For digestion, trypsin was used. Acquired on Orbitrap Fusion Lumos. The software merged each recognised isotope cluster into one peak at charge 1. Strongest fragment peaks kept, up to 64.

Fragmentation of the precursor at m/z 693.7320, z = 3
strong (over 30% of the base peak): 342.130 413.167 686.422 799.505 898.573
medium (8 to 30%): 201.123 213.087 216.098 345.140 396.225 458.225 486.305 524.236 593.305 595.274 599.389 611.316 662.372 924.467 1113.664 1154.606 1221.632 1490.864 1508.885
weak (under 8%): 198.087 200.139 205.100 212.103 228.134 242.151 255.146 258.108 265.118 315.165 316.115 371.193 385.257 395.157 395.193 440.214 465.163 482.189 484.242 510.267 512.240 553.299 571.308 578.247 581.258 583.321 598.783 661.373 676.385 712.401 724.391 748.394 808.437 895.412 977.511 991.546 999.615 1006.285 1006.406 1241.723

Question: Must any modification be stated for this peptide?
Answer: No, nothing to report.

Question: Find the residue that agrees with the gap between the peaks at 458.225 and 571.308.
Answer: Measured gap 113.083 versus residue mass 113.084: a match to leucine or isoleucine (L/I).

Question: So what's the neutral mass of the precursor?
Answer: Multiplying (m/z − 1.00728) by 3 gives a neutral mass of 2078.174 Da.

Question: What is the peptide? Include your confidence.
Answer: ISQELPGLQNTVISITLPR
P(correct): 0.99

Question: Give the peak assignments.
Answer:
y(3): 385.257
y(4): 486.305
y(5): 599.389
y(6): 686.422
y(7): 799.505
y(8): 898.573
y(9): 999.615
y(10): 1113.664
y(11): 1241.723
y(14): 1508.885
b(2): 201.123
b(4): 458.225
b(5): 571.308
y(2)-NH3: 255.146
y(14)-H2O: 1490.864
b(4)-H2O: 440.214
b(5)-H2O: 553.299
internal SQ-H2O: 198.087
internal SQ: 216.098
internal LQ: 242.151
internal QE: 258.108
internal NTV: 315.165
internal SQE: 345.140
internal QEL: 371.193
internal PGLQ: 396.225
internal PGLQN: 510.267
internal PGLQNT: 611.316